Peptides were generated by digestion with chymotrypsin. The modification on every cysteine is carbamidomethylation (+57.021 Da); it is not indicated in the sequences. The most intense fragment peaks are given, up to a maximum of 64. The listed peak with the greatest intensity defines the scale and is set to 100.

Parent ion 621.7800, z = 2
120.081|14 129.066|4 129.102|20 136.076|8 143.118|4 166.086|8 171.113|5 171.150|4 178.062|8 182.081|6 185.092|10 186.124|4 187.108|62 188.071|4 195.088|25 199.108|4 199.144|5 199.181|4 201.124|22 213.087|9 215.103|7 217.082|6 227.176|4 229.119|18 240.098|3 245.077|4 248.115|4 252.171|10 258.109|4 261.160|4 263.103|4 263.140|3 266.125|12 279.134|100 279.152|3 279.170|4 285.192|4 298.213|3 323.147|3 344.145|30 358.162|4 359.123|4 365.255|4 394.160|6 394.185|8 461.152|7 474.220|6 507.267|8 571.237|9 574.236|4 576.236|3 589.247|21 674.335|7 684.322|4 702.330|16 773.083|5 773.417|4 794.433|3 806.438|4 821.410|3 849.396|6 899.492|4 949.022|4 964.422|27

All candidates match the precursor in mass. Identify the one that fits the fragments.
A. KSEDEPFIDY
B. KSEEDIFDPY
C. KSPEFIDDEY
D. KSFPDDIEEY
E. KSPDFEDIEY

Option B. The matched b and y ions number 2 for A, 8 for B, 1 for C, 1 for D and 1 for E.

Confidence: confident
Fragment ions:
  120.081 immonium F
  136.076 immonium Y
  182.081 y1
  199.108 b2-NH3
  279.134 y2
  358.162 EDI internal
  394.160 y3
  461.152 SEED internal
  474.220 b4
  571.237 b5-H2O
  589.247 b5
  674.335 a6
  684.322 b6-H2O
  702.330 b6
  821.410 a7
  849.396 b7
  964.422 b8